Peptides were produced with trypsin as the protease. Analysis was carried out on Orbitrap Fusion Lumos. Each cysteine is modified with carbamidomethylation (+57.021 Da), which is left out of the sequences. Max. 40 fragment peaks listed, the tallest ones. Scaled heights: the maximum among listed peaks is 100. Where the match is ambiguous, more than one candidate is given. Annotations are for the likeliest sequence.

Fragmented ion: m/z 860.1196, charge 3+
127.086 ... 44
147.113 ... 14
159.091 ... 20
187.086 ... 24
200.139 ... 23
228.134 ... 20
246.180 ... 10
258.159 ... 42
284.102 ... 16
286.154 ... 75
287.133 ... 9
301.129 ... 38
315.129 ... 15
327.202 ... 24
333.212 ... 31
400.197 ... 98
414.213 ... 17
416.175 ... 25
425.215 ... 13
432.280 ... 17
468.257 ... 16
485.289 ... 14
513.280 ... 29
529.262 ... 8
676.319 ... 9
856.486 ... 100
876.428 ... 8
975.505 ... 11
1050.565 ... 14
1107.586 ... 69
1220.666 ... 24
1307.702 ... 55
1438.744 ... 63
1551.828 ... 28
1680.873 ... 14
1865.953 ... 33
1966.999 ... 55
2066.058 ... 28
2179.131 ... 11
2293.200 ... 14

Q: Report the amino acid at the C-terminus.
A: Lysine, K.

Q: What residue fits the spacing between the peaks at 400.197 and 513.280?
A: The residue mass of leucine or isoleucine (L/I) is 113.084, which matches the gap of 113.083.

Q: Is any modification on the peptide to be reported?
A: No.

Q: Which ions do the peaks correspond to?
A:
147.113,y1
159.091,imm(W)
200.139,NL-CO internal
228.134,NL internal
246.180,y2
258.159,a2
286.154,b2
287.133,TGQ internal
301.129,WN internal
315.129,GQE internal
327.202,NLV internal
333.212,y3
400.197,b3
414.213,WNL internal
416.175,TGQE internal
425.215,PNNV internal
432.280,y4
485.289,a4
513.280,b4
856.486,y8
1050.565,y10
1107.586,y11
1220.666,y12
1307.702,y13
1438.744,y14
1551.828,y15
1680.873,y16
1865.953,y18
1966.999,y19
2066.058,y20
2179.131,y21
2293.200,y22

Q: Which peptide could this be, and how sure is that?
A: VWNLVTGQEIMSLGGHPNNVVSVK
Estimated probability: 99%

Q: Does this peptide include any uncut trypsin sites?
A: None present.

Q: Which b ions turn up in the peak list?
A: b2, b3 and b4.

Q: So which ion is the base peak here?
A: The peak at m/z 856.486 belongs to y8, i.e. the last 8 residues (PNNVVSVK), charge 1+.

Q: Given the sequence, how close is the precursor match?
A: m/z calculated: 860.1197. Resulting error: -0.1 ppm.